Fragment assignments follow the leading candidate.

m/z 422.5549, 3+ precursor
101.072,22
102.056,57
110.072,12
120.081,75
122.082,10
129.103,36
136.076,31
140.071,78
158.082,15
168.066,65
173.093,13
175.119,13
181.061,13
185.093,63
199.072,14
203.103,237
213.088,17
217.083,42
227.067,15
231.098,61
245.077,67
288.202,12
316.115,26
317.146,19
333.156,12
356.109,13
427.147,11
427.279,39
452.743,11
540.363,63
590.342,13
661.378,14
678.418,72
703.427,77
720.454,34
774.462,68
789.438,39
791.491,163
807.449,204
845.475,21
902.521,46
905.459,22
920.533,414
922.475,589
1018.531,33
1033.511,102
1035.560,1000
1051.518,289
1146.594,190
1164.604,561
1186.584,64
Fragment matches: 288.202 is y2 +RI, 720.454 is y5 +YLR, 791.491 is y6 +A, 920.533 is y7 +E, 1035.560 is y8 +D, 1164.604 is y9 +E, 231.098 is b2 +TE, 427.279 is y3-NH3, 540.363 is y4-NH3, 703.427 is y5-NH3, 774.462 is y6-NH3, 902.521 is y7-H2O, 1018.531 is y8-NH3, 1146.594 is y9-H2O, 213.088 is b2-H2O, 203.103 is a2, 217.083 is int(ED-CO), 227.067 is int(ED-H2O), 245.077 is int(ED), 316.115 is int(DEA), 102.056 is immonium E, 136.076 is immonium Y
Top candidate: TEDEAYLRRI (prob. 99%)
Modified residues: none
Precursor error: +1.3 ppm
Bond coverage: 6 of 9
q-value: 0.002
Source protein: Rho guanine nucleotide exchange factor 2 (ARHGEF2, Q92974)
Position in protein: 584-593

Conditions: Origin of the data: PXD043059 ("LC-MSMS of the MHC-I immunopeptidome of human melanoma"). This sample is of Homo sapiens origin. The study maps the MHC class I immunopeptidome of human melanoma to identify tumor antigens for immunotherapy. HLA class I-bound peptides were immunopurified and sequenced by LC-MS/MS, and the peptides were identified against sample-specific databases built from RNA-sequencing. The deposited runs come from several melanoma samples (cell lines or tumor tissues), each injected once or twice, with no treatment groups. Conditions of this sample: extract: MHC class I immunoprecipitated peptides. Prep note: protease digestion skipped. Source instrument: orbitrap.